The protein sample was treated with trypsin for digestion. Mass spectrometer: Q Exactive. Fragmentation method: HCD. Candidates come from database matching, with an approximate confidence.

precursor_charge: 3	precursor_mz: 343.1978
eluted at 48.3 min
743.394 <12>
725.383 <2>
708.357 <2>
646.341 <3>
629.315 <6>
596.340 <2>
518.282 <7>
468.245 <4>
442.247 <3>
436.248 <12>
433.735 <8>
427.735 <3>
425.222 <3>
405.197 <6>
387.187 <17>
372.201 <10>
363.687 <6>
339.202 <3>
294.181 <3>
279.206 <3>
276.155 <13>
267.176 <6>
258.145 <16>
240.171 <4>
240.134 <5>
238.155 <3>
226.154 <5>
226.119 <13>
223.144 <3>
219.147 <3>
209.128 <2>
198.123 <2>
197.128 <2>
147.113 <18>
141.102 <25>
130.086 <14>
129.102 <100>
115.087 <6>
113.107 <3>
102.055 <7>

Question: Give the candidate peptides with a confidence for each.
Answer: (cam)-VKPQLEEK
Probability correct: 0.90

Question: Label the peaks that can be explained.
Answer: 147.113 is y1, 276.155 is y2, 405.197 is y3, 518.282 is y4, 646.341 is y5, 743.394 is y6, 372.201 is y6++, 436.248 is y7++, 130.086 is y1-NH3, 258.145 is y2-H2O, 387.187 is y3-H2O, 629.315 is y5-NH3, 725.383 is y6-H2O, 363.687 is y6-NH3++, 427.735 is y7-NH3++, 129.102 is a1, 198.123 is int. PQ-CO, 226.119 is int. PQ, 226.154 is int. KP, 339.202 is int. PQL, 468.245 is int. PQLE, 102.055 is immonium E

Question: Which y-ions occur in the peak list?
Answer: y1, y2, y3, y4, y5, y6 and y7.

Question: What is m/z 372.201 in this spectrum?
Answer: The signal at m/z 372.201 is annotated y6++: the last 6 residues (PQLEEK), charge 2+.

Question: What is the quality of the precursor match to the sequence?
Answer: Compared with the calculated m/z (343.1976), the error amounts to +0.6 ppm.